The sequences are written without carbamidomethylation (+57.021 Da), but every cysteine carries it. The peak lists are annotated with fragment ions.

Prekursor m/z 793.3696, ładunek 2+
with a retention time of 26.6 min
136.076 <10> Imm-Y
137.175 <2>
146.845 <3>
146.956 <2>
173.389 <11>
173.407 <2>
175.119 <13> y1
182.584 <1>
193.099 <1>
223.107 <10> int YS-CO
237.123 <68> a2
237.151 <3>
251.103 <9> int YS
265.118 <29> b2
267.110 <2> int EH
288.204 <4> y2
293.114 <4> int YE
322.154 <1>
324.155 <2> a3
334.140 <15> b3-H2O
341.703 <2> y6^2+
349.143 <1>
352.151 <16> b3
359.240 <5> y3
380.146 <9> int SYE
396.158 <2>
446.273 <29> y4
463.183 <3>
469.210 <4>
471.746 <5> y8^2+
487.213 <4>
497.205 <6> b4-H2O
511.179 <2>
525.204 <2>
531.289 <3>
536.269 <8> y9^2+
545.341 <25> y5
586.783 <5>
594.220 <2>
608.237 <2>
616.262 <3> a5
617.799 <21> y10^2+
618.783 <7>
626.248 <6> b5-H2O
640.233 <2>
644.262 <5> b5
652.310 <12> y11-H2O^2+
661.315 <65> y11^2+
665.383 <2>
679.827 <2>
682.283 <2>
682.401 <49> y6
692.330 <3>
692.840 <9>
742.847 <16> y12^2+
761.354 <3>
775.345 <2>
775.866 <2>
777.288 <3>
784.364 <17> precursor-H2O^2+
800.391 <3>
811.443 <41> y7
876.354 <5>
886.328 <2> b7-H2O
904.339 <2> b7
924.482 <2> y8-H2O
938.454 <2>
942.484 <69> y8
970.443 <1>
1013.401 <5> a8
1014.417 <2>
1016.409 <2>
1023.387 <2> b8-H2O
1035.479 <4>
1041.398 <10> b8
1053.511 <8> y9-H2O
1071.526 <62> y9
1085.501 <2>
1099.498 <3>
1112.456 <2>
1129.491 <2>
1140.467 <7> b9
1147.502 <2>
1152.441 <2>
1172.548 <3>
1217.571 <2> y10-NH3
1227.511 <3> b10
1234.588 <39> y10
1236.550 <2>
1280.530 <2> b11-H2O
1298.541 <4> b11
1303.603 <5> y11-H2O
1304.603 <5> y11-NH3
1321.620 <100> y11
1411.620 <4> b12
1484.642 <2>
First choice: TYSYEMEHVSAIR
Confidence: 99%
Theoretical neutral mass: 1584.7242 Da
Matched intensity: 86%
Cleavages seen: 12 of 12
Protein's organism: Ferrimicrobium acidiphilum

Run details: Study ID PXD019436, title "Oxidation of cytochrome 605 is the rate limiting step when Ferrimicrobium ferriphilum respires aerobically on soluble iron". Taxon: Ferrimicrobium acidiphilum DSM 19497. Sample details: run type: fraction series; strain: DSM 19497; material: cells; fraction: basic reverse phase fraction 07. The protease here was trypsin. These are HCD spectra acquired on Orbitrap Fusion.